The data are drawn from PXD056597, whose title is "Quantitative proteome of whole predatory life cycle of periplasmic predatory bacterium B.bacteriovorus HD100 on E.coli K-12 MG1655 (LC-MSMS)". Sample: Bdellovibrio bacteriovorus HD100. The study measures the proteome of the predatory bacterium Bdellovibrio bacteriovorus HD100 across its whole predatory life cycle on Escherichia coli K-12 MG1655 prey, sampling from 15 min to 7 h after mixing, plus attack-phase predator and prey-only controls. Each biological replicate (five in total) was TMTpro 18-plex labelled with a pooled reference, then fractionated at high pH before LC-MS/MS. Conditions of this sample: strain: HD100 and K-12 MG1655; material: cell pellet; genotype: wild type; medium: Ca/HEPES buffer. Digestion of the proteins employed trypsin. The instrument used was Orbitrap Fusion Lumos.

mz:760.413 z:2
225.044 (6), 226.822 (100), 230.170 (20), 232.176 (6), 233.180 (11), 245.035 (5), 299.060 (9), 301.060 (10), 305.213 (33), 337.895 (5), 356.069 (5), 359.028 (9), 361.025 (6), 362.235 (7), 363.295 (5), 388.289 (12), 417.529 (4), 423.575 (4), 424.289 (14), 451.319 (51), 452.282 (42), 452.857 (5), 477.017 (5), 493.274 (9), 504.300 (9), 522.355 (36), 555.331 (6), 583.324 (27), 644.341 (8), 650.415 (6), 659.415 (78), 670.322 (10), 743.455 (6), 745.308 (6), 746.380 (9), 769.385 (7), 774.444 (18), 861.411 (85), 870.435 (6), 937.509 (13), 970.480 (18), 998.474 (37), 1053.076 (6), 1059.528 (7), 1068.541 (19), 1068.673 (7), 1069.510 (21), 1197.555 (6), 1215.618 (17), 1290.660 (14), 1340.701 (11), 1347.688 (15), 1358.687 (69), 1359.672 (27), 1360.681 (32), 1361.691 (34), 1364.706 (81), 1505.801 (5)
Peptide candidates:
  (tmtpro)-FMYDHAK(tmtpro) [high, 99%]
PTMs: a TMTpro tag on the N-terminus and a TMTpro tag on K7
Chemical formula: C58[13C]14H108N12[15N]4O17S
Bonds covered: 6 of 6
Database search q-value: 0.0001
Protein's organism: Bdellovibrio bacteriovorus
Fragment annotation:
  305.213 whole tag
  424.289 a1
  451.319 y1
  452.282 b1
  522.355 y2
  555.331 a2
  583.324 b2
  659.415 y3
  746.380 b3
  774.444 y4
  861.411 b4
  937.509 y5
  970.480 a5
  998.474 b5
  1068.541 y6
  1069.510 b6